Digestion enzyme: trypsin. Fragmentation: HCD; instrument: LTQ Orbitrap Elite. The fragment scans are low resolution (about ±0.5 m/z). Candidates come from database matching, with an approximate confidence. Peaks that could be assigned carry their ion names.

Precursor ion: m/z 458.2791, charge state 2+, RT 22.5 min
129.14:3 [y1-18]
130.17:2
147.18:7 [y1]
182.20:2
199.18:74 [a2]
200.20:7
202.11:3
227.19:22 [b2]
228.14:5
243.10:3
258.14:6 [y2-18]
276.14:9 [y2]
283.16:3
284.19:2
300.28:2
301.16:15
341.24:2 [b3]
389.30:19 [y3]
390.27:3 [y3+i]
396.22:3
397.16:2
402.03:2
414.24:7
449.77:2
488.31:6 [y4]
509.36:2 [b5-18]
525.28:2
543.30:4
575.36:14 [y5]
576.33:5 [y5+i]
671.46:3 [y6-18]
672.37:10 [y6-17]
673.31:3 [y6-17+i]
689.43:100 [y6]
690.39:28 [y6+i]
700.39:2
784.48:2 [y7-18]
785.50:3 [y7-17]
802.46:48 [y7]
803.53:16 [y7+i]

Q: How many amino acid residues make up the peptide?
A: The peptide is 8 residues long.

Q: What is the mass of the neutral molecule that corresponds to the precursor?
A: Subtract 1.00728 from the m/z and multiply the result by 2: 914.544 Da.

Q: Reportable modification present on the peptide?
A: The answer is no.

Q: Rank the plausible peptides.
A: ILNSVLEK
Posterior probability: 99%

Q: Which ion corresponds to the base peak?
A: The peak at m/z 689.43 belongs to y6, i.e. the last 6 residues (NSVLEK), charge 1+.

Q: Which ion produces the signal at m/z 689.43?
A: The peak at m/z 689.43 is y6: the last 6 residues (NSVLEK), charge 1+.

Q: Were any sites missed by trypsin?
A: There are none.

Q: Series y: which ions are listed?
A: y1, y2, y3, y4, y5, y6 and y7.